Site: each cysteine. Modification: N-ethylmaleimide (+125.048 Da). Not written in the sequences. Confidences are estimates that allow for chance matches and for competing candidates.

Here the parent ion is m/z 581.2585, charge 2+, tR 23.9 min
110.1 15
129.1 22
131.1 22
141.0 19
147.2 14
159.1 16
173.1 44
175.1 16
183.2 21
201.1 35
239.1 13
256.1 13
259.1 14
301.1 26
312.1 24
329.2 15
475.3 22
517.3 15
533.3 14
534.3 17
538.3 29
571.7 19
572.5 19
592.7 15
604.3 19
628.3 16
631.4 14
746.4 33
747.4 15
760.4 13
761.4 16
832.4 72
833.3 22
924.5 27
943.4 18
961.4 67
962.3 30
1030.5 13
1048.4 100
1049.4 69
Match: LSECEEQAK - 0.99
Theoretical neutral mass: 1160.5020 Da; Share of listed intensity explained: 60%; Order not fixed by the main ion series: E6-A8
Annotation: 129.1 y1-H2O, 147.2 y1, 173.1 a2, 183.2 b2-H2O, 201.1 b2, 312.1 b3-H2O, 329.2 y3-NH3, 475.3 y4, 572.5 prec-H2O++, 604.3 y5, 832.4 y6, 833.3 y6 13C, 943.4 y7-H2O, 961.4 y7, 962.3 y7 13C, 1048.4 y8, 1049.4 y8 13C

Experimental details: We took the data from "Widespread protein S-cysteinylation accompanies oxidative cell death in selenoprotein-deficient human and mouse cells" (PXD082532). Species listed for the study: Homo sapiens and Mus musculus. Proteins were cut into peptides with trypsin. MS/MS on Orbitrap Fusion Lumos, fragmentation by HCD. Fragments were measured at unit resolution, so match them within 0.5 m/z.